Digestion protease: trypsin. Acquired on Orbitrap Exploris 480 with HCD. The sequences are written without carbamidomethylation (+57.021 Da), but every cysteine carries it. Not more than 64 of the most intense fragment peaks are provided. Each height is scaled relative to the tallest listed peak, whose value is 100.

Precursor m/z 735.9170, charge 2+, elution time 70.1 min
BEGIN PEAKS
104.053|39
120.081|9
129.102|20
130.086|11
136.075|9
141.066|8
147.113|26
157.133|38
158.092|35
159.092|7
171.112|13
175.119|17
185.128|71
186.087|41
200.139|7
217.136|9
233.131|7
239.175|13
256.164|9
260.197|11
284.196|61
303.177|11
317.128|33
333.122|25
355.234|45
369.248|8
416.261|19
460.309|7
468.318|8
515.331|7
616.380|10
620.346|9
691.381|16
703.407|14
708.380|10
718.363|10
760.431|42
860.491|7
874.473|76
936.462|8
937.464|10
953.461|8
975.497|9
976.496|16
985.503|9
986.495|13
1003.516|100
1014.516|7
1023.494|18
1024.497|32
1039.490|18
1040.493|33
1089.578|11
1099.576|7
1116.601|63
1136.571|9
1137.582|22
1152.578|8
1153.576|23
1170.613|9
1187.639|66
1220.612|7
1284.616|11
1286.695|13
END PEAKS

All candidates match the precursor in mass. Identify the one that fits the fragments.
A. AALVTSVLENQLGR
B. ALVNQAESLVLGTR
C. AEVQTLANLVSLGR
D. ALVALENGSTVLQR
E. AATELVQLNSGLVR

Choice D, ALVALENGSTVLQR. The matched b and y ions number 4 for A, 5 for B, 1 for C, 16 for D and 1 for E.

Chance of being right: 0.99
Fragment matches:
a_2 157.133
y_1-NH3 158.092
int. VA 171.112
y_1 175.119
b_2 185.128
b_3 284.196
y_2 303.177
b_4 355.234
y_3 416.261
b_5 468.318
y_4 515.331
y_5 616.380
y_6 703.407
y_7 760.431
y_8 874.473
y_9-H2O 985.503
y_9-NH3 986.495
y_9 1003.516
y_10-NH3 1099.576
y_10 1116.601
y_11-NH3 1170.613
y_11 1187.639
y_12 1286.695
Looks chimeric with: NAM[Oxidation]LSNMACSLIK, charge 2, m/z 734.85; its peaks: y_1 147.113, b_2 186.087, y_2 260.197, b_3 333.122, y_4 460.309, y_5 620.346, y_6 691.381, y_8 936.462, y_9 1023.494